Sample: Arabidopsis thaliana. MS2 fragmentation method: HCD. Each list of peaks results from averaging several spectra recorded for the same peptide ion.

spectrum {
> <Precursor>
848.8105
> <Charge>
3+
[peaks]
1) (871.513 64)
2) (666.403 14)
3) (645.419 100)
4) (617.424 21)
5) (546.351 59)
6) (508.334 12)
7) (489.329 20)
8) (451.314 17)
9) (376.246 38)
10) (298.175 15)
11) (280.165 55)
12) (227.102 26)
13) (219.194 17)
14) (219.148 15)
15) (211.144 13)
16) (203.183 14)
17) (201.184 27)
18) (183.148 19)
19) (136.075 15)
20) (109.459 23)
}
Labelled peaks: 645.419 [b4+], 871.513 [b6+], 546.351 [b3+], 280.165 [int. PLS-H2O], 376.246 [b1+], 227.102 [int. PE], 617.424 [a4+], 489.329 [b2+], 183.148 [int. PL-CO], 451.314 [y1+], 298.175 [int. PLS], 136.075 [Y immonium], 666.403 [y4+], 211.144 [int. PL], 508.334 [y2+]
Best match: (+304.21)-AIGVPEPLSVFVDSYGTGK(+304.21)
Confidence: 90%
Mods: an iTRAQ 8-plex tag on the N-terminus and an iTRAQ 8-plex tag on K19
Formula: C103[13C]14H186N26[15N]2O34
Theoretical neutral mass: 2543.4097 Da
Cleavages seen: 8 of 18
Protein's organism: Arabidopsis thaliana